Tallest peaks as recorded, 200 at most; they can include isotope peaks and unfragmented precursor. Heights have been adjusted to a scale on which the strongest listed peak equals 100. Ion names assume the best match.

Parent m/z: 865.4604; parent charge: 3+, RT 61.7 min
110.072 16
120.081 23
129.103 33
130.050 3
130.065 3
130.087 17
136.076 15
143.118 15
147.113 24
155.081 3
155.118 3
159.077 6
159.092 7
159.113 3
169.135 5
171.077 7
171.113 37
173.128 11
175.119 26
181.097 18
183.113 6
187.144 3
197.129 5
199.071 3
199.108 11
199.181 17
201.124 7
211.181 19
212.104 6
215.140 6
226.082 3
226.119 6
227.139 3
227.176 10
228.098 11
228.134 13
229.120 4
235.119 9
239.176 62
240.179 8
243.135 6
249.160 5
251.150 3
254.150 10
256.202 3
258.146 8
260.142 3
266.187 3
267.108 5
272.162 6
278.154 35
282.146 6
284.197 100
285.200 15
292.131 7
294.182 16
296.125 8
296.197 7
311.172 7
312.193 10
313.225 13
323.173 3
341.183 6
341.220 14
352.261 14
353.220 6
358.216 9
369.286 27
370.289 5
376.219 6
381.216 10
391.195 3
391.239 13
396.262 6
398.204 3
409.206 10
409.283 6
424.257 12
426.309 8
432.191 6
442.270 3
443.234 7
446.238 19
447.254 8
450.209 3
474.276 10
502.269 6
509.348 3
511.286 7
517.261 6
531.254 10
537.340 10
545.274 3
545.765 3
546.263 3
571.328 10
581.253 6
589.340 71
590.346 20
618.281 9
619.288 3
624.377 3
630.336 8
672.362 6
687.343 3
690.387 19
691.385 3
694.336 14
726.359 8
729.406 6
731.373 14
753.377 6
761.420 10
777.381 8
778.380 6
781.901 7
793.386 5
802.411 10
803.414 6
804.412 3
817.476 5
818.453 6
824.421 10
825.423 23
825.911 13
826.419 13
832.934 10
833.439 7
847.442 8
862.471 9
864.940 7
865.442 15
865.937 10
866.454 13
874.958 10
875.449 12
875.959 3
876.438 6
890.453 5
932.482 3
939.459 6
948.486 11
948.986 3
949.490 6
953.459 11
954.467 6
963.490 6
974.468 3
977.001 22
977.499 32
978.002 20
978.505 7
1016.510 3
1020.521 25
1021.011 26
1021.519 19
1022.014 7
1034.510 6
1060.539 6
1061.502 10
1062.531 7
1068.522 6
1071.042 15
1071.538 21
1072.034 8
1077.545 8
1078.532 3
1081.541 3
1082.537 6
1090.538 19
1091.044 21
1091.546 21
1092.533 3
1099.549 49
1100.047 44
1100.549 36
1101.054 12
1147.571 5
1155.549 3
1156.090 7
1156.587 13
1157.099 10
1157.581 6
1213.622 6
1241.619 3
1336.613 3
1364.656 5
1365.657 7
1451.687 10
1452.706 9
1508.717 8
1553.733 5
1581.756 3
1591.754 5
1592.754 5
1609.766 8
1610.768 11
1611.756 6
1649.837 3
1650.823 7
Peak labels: imm(F) = 120.081, y1-H2O = 129.103, y1-NH3 = 130.087, a2 = 143.118, y1 = 147.113, internal GT = 159.077, b2 = 171.113, internal TP-H2O = 181.097, internal TI-CO = 187.144, internal TI-H2O = 197.129, internal TP = 199.108, internal LL-CO = 199.181, internal TI = 215.140, internal LL = 227.176, internal LGT-H2O = 254.150, a3 = 256.202, y2-H2O = 260.142, b3-H2O = 266.187, internal LGT = 272.162, y2 = 278.154, b3 = 284.197, b3 isotope = 285.200, internal SGF = 292.131, internal PTI-H2O = 294.182, internal PTI = 312.193, internal GLLG = 341.220, y7²⁺ = 381.216, internal SGFV = 391.195, y3 = 391.239, internal PTIM = 443.234, y4-H2O = 474.276, b6-H2O = 537.340, y5-H2O = 571.328, y5 = 589.340, y5 isotope = 590.346, b7-H2O = 624.377, y12-H2O²⁺ = 672.362, y6 = 690.387, y6 isotope = 691.385, y7 = 761.420, y14²⁺ = 781.901, y15²⁺ = 825.423, y8 = 862.471, y16²⁺ = 874.958, y17²⁺ = 948.486, y17²⁺ isotope = 948.986, y17²⁺ 2nd isotope = 949.490, y18²⁺ = 977.001, y18²⁺ isotope = 977.499, y18²⁺ 2nd isotope = 978.002, y18²⁺ 3rd isotope = 978.505, y19²⁺ = 1020.521, y10-NH3 = 1060.539, y20-NH3²⁺ = 1062.531, y20²⁺ = 1071.042, y20²⁺ isotope = 1071.538, y20²⁺ 2nd isotope = 1072.034, y21-H2O²⁺ = 1090.538, y21-H2O²⁺ isotope = 1091.044, y21-H2O²⁺ 2nd isotope = 1091.546, y21²⁺ = 1099.549, y21²⁺ isotope = 1100.047, y21²⁺ 2nd isotope = 1100.549, y21²⁺ 3rd isotope = 1101.054, y22-NH3²⁺ = 1147.571, y22²⁺ = 1156.090, y22²⁺ isotope = 1156.587, y15 = 1649.837
Interpretation: LGLLGTSGFVSSNQRNTTATPTIMK 0.99
Modified residues: none | Calculated monoisotopic mass: 2593.3534 Da | Share of listed intensity explained: 51% | Bonds covered: 17 of 24 | From protein: Protein Smaug homolog 1 (SAMD4A, Q9UPU9)

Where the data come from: organism=Homo sapiens. The peptides come from proteins digested with trypsin. MS2 fragmentation method: HCD.